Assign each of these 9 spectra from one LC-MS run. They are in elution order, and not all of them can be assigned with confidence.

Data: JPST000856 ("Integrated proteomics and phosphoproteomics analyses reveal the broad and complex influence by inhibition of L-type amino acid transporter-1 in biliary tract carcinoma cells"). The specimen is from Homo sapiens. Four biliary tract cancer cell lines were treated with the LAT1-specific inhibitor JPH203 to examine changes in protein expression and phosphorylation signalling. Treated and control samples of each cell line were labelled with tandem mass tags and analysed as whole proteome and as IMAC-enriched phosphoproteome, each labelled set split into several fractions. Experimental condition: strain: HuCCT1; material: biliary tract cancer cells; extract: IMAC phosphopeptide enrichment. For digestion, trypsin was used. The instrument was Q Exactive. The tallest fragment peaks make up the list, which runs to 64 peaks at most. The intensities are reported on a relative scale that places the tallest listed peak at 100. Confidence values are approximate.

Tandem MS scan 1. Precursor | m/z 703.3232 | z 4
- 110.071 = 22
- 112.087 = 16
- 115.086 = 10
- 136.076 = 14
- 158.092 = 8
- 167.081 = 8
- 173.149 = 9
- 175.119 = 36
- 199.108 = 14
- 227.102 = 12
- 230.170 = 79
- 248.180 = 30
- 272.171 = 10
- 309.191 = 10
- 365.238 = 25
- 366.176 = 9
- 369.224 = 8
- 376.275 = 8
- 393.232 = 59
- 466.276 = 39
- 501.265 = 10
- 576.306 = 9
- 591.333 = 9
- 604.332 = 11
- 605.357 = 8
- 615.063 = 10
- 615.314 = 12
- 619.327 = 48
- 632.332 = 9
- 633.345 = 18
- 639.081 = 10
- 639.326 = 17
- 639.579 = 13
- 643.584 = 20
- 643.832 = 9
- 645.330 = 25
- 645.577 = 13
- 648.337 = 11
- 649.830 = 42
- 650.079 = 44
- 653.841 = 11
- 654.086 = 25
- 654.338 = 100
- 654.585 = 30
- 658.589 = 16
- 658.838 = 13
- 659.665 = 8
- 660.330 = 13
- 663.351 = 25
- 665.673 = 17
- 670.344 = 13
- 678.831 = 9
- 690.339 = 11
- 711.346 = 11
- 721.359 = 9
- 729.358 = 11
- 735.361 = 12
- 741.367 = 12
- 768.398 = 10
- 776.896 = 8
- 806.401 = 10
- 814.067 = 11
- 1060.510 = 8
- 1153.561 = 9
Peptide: (+229.16)-YPEPERPSSRASHS(+79.97)S(+79.97)ERPPPR with an M+2 precursor (10%); else (+229.16)-YPEPERPS(+79.97)SRASHSS(+79.97)ERPPPR with an M+2 precursor (10%); else (+229.16)-YPEPERPS(+79.97)SRASHS(+79.97)SERPPPR with an M+2 precursor (10%); else (+229.16)-YPEPERPSS(+79.97)RASHSS(+79.97)ERPPPR with an M+2 precursor (10%)
Same sequence; the site is what is uncertain.
Annotated peaks for the leading candidate: y1 (175.119), y2 (272.171), y3 (369.224), y4 (466.276), b1 (393.232), b3 (619.327), b6 2+ (501.265), y1-NH3 (158.092), a1 (365.238), a3 (591.333), Imm-H (110.071), Imm-R-NH3 (112.087), Imm-Y (136.076), cleaved tag (230.170)

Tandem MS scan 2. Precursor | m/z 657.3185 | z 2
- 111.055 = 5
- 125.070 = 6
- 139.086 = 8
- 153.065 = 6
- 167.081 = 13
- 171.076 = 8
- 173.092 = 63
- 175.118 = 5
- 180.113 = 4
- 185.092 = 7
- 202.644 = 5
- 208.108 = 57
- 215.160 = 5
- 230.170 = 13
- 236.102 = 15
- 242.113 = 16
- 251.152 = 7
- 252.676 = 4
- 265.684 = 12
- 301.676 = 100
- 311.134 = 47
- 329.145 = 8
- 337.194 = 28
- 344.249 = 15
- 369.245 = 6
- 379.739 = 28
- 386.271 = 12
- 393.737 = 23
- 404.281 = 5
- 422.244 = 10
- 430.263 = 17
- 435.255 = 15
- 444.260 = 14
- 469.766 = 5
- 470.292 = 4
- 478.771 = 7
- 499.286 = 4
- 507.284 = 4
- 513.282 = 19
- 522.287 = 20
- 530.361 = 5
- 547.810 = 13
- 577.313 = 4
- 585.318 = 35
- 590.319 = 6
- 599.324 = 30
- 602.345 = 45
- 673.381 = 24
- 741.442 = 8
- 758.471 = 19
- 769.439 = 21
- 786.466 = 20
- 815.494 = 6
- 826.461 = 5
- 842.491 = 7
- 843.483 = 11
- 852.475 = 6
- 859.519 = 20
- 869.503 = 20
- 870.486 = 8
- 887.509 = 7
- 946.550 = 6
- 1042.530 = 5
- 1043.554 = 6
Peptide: (+229.16)-RTDALTSS(+79.97)PG (55%); else (+229.16)-RTDALTS(+79.97)SPG (45%)
Same sequence; the site is what is uncertain.
Taxon: Homo sapiens
Annotated peaks for the leading candidate: y2 (173.092), b1 (386.271), b3 (602.345), b4 (673.381), b5 (786.466), b5 2+ (393.737), b6 (887.509), b6 2+ (444.260), y3-H3PO4 (242.113), y4-H3PO4 (329.145), b2-NH3 (470.292), b3-NH3 (585.318), b5-NH3 (769.439), b6-H2O (869.503), b6-NH3 (870.486), b6-H2O 2+ (435.255), b7-H2O 2+ (478.771), b8-H3PO4 2+ (522.287), a5 (758.471), a6 (859.519), cleaved tag (230.170)

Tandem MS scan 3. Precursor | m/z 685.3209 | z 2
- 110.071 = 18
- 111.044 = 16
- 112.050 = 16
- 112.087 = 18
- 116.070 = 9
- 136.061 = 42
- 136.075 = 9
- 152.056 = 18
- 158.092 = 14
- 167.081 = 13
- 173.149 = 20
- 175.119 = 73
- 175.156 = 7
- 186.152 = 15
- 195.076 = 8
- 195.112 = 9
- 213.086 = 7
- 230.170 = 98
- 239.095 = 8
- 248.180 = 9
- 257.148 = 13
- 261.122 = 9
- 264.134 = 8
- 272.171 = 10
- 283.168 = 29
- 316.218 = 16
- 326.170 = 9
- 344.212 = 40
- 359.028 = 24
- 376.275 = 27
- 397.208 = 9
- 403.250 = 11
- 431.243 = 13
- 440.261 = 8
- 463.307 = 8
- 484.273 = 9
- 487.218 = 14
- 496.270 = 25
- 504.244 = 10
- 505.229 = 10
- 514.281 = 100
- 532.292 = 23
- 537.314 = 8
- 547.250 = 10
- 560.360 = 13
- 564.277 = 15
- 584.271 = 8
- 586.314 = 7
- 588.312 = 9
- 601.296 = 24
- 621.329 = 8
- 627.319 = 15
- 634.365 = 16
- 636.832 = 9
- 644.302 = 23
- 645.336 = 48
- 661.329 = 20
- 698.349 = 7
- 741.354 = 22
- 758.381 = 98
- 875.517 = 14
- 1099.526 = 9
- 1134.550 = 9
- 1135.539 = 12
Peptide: (+229.16)-NST(+79.97)PPPYER (98%)
Share of listed intensity explained: 48% | Taxon: Homo sapiens | Specificity: one end was not made by the enzyme | Residues whose order the peaks leave open: P6-E8
Annotated peaks: y1 (175.119), y4 (564.277), y5 (661.329), y6 (758.381), b1 (344.212), b2 (431.243), y1-NH3 (158.092), y4-NH3 (547.250), y5-NH3 (644.302), y6-NH3 (741.354), b3-H3PO4 (514.281), a1 (316.218), a2 (403.250), int PPYE (487.218), int PPPYE (584.271), Imm-R-NH3 (112.087), Imm-Y (136.075), cleaved tag (230.170)

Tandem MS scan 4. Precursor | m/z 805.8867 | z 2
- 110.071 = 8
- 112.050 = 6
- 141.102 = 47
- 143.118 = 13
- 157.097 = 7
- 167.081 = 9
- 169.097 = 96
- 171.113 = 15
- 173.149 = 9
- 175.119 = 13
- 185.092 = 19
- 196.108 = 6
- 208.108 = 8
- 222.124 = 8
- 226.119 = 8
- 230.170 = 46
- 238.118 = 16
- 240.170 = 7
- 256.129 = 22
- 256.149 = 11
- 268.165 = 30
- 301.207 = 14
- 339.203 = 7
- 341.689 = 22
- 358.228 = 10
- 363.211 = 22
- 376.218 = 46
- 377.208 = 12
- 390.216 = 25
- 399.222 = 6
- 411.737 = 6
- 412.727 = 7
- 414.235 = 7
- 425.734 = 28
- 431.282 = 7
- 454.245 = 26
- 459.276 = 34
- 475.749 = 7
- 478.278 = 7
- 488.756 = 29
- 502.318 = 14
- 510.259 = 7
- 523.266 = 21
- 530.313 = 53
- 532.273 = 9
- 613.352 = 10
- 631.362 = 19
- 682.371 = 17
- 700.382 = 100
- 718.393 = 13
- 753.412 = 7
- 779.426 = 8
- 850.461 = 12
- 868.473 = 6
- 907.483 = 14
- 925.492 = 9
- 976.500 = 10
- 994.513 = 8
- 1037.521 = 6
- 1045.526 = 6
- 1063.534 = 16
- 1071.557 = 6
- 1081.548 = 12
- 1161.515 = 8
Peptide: (+229.16)-AGTATSPAGSS(+79.97)PAVAG (55%); else (+229.16)-AGTATS(+79.97)PAGSSPAVAG (20%); else (+229.16)-AGTATSPAGS(+79.97)SPAVAG (10%)
Same sequence; the site is what is uncertain.
Taxon: Homo sapiens
Annotated peaks for the leading candidate: y5 (414.235), b1 (301.207), b2 (358.228), b3 (459.276), b4 (530.313), b5 (631.362), b6 (718.393), b5-H2O (613.352), b6-H2O (700.382), b8-H2O (868.473), b9-H2O (925.492), a3 (431.282), a4 (502.318), int PAG (226.119), int SPA-H2O (238.118), int SPA (256.129), int PAV (268.165), int PAVA (339.203), cleaved tag (230.170)

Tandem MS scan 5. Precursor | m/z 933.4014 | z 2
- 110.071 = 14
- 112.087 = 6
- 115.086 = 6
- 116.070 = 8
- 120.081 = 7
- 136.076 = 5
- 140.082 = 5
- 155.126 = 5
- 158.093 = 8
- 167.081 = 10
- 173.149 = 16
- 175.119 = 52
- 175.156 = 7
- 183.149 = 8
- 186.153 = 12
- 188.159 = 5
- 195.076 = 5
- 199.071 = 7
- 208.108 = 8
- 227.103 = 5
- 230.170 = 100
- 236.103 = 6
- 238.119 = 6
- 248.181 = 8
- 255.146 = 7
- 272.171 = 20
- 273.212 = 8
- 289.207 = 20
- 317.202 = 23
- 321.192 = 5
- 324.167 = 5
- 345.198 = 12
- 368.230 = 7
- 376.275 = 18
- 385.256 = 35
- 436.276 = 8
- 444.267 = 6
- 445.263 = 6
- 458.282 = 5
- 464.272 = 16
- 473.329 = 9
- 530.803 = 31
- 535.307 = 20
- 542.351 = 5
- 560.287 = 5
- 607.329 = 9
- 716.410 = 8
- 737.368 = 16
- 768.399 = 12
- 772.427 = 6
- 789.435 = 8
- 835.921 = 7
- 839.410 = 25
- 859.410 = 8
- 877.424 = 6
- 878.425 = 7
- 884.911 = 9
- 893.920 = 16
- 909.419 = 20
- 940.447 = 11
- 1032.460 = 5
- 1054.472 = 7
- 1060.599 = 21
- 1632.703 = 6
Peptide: (+229.16)-SFASDGDSGTC(+57.02)S(+79.97)PLR (75%); else (+229.16)-SFASDGDS(+79.97)GTC(+57.02)SPLR (15%); else (+229.16)-SFASDGDSGT(+79.97)C(+57.02)SPLR (5%)
Same sequence; the site is what is uncertain.
Taxon: Homo sapiens
Annotated peaks for the leading candidate: y1 (175.119), y3 (385.256), b1 (317.202), b2 (464.272), b3 (535.307), b5 (737.368), b7 (909.419), y1-NH3 (158.093), y3-NH3 (368.230), y8-H3PO4 (859.410), a1 (289.207), a2 (436.276), Imm-R-NH3 (112.087), Imm-F (120.081), cleaved tag (230.170)

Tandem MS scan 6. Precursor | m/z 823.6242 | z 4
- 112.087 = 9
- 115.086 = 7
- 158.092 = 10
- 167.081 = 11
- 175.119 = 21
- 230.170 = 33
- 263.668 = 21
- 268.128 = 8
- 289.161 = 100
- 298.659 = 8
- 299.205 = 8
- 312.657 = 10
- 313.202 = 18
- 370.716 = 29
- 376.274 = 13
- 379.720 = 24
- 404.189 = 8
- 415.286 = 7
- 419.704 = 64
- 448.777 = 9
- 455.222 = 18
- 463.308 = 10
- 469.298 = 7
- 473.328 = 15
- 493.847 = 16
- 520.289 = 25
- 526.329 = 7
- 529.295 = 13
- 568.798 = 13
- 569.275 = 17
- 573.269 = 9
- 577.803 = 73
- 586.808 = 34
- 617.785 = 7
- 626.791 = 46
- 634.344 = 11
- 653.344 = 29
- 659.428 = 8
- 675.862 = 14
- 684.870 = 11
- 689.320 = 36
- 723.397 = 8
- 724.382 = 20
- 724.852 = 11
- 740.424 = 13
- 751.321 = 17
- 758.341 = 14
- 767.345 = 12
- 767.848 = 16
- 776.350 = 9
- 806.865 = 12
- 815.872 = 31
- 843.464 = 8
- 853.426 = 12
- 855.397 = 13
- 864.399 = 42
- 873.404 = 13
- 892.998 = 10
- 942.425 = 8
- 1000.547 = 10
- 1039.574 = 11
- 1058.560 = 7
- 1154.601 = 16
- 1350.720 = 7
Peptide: (+229.16)-ARS(+79.97)VDALDDLT(+79.97)PPSTAESGSRSPTSN(+0.98)GGR (90%)
Share of listed intensity explained: 66% | Taxon: Homo sapiens | Residues whose order the peaks leave open: A1-S3, V4-D5, L7-D8, L10-T11, P12-R21, P23-S25
Annotated peaks: y1 (175.119), y3 (289.161), y4 (404.189), y7 (689.320), y8 (776.350), y18 2+ (873.404), b3 2+ (312.657), b5 2+ (419.704), b6 2+ (455.222), b8 2+ (569.275), b9 2+ (626.791), y1-NH3 (158.092), y8-H2O (758.341), y12-H2O 2+ (573.269), y16-H2O 2+ (767.345), y17-H2O 2+ (815.872), y18-H2O 2+ (864.399), b3-H3PO4 (526.329), b3-H3PO4 2+ (263.668), b4-H3PO4 2+ (313.202), b5-H3PO4 (740.424), b5-H3PO4 2+ (370.716), b8-H3PO4 (1039.574), b8-H3PO4 2+ (520.289), b9-H3PO4 (1154.601), b9-H3PO4 2+ (577.803), b9-H2O 2+ (617.785), b10-H3PO4 2+ (634.344), b11-H3PO4 2+ (724.852), Imm-R-NH3 (112.087), cleaved tag (230.170), y16-H2O 2+ isotope (767.848)

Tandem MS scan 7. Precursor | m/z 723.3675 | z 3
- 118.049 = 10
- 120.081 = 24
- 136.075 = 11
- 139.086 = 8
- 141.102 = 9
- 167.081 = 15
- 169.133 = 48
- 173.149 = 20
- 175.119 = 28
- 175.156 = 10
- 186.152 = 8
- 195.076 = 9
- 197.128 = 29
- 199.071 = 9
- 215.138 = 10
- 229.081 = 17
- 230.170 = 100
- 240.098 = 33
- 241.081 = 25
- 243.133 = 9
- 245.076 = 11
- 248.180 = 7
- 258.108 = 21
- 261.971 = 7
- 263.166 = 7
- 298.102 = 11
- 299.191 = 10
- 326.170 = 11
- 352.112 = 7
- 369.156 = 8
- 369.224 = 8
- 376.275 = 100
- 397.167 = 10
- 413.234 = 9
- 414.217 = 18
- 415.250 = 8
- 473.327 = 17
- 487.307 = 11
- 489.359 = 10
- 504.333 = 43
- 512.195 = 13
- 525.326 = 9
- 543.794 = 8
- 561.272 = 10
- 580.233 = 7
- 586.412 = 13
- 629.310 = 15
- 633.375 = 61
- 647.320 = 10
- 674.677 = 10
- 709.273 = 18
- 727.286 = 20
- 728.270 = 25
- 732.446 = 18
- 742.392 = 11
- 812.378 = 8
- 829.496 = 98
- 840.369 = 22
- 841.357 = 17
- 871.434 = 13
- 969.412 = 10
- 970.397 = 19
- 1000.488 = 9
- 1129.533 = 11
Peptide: (+229.16)-S(+79.97)NSEIEQEIPVEQK(+229.16) (95%)
Share of listed intensity explained: 48% | Taxon: Homo sapiens | Specificity: one end was not made by the enzyme | Residues whose order the peaks leave open: N2-E4, Q7-I9
Annotated peaks: y1 (376.275), y2 (504.333), y3 (633.375), y4 (732.446), y5 (829.496), y5 2+ (415.250), b1 (397.167), b4 (727.286), b5 (840.369), b6 (969.412), y2-NH3 (487.307), b2-H3PO4 (413.234), b3-H2O (580.233), b4-H3PO4 (629.310), b4-H2O (709.273), b5-H3PO4 (742.392), b6-H3PO4 (871.434), a5 (812.378), int PVE (326.170), cleaved tag (230.170)

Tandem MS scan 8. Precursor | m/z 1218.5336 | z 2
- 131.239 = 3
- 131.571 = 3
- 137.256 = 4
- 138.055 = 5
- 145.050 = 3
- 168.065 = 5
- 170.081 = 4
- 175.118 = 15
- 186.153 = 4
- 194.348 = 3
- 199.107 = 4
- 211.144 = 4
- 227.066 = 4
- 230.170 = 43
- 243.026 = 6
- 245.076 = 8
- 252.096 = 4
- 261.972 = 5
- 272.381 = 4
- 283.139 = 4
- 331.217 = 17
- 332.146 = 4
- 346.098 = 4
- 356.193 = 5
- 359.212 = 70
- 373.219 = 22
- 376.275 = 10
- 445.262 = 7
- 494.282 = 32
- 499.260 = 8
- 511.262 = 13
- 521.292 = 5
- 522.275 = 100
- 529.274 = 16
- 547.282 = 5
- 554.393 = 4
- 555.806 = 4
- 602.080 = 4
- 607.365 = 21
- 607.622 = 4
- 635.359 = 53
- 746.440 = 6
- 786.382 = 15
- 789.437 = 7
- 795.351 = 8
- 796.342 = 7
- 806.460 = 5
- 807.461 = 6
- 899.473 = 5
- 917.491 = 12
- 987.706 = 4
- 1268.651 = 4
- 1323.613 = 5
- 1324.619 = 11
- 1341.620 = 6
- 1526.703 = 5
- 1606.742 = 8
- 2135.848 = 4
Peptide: (+229.16)-EYIPGQPPLS(+79.97)QSSDSS(+79.97)PTR with an M+1 precursor (25%); else (+229.16)-EYIPGQPPLSQS(+79.97)SDSS(+79.97)PTR with an M+1 precursor (20%); else (+229.16)-EYIPGQPPLSQSS(+79.97)DSS(+79.97)PTR with an M+1 precursor (15%); else (+229.16)-EYIPGQPPLS(+79.97)QSS(+79.97)DSSPTR with an M+1 precursor (10%)
Same sequence; the site is what is uncertain.
Annotated peaks for the leading candidate: y1 (175.118), y3 (373.219), b1 (359.212), b2 (522.275), b3 (635.359), b5 (789.437), b6 (917.491), y3-NH3 (356.193), y5-H3PO4 (529.274), b6-H2O (899.473), a1 (331.217), a2 (494.282), a3 (607.365), int PT (199.107), int IP (211.144), int PGQ (283.139), cleaved tag (230.170)

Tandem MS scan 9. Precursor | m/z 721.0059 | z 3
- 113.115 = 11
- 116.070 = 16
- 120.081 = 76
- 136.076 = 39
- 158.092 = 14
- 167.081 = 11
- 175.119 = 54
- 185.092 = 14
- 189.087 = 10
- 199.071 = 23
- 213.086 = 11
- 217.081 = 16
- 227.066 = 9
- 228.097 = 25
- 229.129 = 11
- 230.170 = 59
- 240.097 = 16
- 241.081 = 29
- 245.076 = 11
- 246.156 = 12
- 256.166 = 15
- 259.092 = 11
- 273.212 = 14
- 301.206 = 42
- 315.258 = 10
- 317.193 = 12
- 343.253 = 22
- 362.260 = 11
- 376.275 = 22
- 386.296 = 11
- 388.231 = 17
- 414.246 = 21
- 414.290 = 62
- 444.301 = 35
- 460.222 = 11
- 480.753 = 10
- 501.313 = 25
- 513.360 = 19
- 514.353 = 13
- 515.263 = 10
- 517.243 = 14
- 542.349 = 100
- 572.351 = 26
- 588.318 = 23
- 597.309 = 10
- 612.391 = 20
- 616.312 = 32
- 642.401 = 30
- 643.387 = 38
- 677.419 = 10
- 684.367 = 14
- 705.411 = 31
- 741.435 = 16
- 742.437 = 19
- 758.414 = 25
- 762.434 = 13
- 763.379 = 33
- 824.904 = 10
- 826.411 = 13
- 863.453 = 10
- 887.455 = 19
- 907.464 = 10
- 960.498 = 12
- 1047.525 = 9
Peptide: (+229.16)-ALQYGS(+79.97)ESEEDAALAAAR (95%)
Share of listed intensity explained: 57% | Taxon: Homo sapiens | Specificity: one end was not made by the enzyme | Residues whose order the peaks leave open: S6-E9
Annotated peaks: y1 (175.119), y2 (246.156), y3 (317.193), y4 (388.231), y5 (501.313), y6 (572.351), y7 (643.387), y8 (758.414), y9 (887.455), b1 (301.206), b2 (414.290), b3 (542.349), b4 (705.411), b5 (762.434), y1-NH3 (158.092), y2-NH3 (229.129), b7-H3PO4 (960.498), b8-H3PO4 (1047.525), a1 (273.212), a2 (386.296), a3 (514.353), a4 (677.419), int ES-CO (189.087), int ES-H2O (199.071), int ES (217.081), int ED-H2O (227.066), int EE-H2O (241.081), int ED (245.076), int AAL (256.166), int EE (259.092), Imm-Y (136.076), cleaved tag (230.170)